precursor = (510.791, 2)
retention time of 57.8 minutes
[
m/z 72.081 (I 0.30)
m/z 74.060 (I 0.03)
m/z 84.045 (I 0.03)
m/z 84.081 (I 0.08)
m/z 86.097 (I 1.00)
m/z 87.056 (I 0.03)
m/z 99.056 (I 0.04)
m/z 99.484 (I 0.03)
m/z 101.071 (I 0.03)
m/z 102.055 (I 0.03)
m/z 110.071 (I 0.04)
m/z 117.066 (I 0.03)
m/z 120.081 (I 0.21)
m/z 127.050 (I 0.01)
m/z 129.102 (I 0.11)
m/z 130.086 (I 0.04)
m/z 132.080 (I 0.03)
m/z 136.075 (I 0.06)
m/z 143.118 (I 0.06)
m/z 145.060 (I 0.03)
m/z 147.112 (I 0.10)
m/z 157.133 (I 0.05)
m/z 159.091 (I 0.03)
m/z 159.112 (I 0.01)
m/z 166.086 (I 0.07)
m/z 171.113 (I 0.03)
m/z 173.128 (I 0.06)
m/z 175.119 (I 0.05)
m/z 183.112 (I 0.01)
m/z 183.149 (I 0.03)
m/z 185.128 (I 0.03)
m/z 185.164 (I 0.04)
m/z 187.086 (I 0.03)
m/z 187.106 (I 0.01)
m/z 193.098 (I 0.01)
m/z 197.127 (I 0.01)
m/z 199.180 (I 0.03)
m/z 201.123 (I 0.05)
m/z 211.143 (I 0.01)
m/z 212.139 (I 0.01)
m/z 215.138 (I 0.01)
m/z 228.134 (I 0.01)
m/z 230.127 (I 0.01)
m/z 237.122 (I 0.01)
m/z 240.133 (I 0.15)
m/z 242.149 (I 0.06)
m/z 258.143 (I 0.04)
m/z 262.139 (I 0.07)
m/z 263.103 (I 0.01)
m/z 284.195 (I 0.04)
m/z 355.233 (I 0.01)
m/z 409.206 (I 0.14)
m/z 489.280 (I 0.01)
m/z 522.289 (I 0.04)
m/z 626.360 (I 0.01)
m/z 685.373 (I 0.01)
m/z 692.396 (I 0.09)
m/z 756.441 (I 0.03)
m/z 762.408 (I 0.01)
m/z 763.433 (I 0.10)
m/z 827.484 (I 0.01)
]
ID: GSLAGLIFDK
P(correct): 99%
Chemical formula: C47H77N11O14
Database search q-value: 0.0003
Organism: Phaeodactylum tricornutum
Precursor neutral mass: 1019.567 Da
Order taken from the database: G1-S2, G5-L6
Fragment matches:
[
m/z 72.081 (I 0.30) ?
m/z 74.060 (I 0.03) ?
m/z 84.045 (I 0.03) ?
m/z 84.081 (I 0.08) Imm-K-NH3
m/z 86.097 (I 1.00) Imm-L/I
m/z 87.056 (I 0.03) ?
m/z 99.056 (I 0.04) ?
m/z 99.484 (I 0.03) ?
m/z 101.071 (I 0.03) ?
m/z 102.055 (I 0.03) ?
m/z 110.071 (I 0.04) ?
m/z 117.066 (I 0.03) a2
m/z 120.081 (I 0.21) Imm-F
m/z 127.050 (I 0.01) b2-H2O
m/z 129.102 (I 0.11) y1-H2O
m/z 130.086 (I 0.04) y1-NH3
m/z 132.080 (I 0.03) ?
m/z 136.075 (I 0.06) ?
m/z 143.118 (I 0.06) internal GL-CO
m/z 145.060 (I 0.03) b2
m/z 147.112 (I 0.10) y1
m/z 157.133 (I 0.05) internal LA-CO
m/z 159.091 (I 0.03) ?
m/z 159.112 (I 0.01) ?
m/z 166.086 (I 0.07) ?
m/z 171.113 (I 0.03) internal GL
m/z 173.128 (I 0.06) internal SL-CO
m/z 175.119 (I 0.05) ?
m/z 183.112 (I 0.01) internal SL-H2O
m/z 183.149 (I 0.03) ?
m/z 185.128 (I 0.03) internal LA
m/z 185.164 (I 0.04) ?
m/z 187.086 (I 0.03) ?
m/z 187.106 (I 0.01) ?
m/z 193.098 (I 0.01) ?
m/z 197.127 (I 0.01) ?
m/z 199.180 (I 0.03) ?
m/z 201.123 (I 0.05) internal SL
m/z 211.143 (I 0.01) ?
m/z 212.139 (I 0.01) ?
m/z 215.138 (I 0.01) ?
m/z 228.134 (I 0.01) ?
m/z 230.127 (I 0.01) ?
m/z 237.122 (I 0.01) ?
m/z 240.133 (I 0.15) b3-H2O
m/z 242.149 (I 0.06) internal LAG
m/z 258.143 (I 0.04) b3
m/z 262.139 (I 0.07) y2
m/z 263.103 (I 0.01) internal FD
m/z 284.195 (I 0.04) internal GLI
m/z 355.233 (I 0.01) internal LAGL
m/z 409.206 (I 0.14) y3
m/z 489.280 (I 0.01) ?
m/z 522.289 (I 0.04) y4
m/z 626.360 (I 0.01) ?
m/z 685.373 (I 0.01) ?
m/z 692.396 (I 0.09) y6
m/z 756.441 (I 0.03) ?
m/z 762.408 (I 0.01) ?
m/z 763.433 (I 0.10) y7
m/z 827.484 (I 0.01) ?
]

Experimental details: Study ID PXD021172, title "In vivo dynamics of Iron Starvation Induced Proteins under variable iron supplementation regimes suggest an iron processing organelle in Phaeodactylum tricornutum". Origin (species): Phaeodactylum tricornutum. Sample details: material: cells. Digested with trypsin. Instrument | Q Exactive Plus.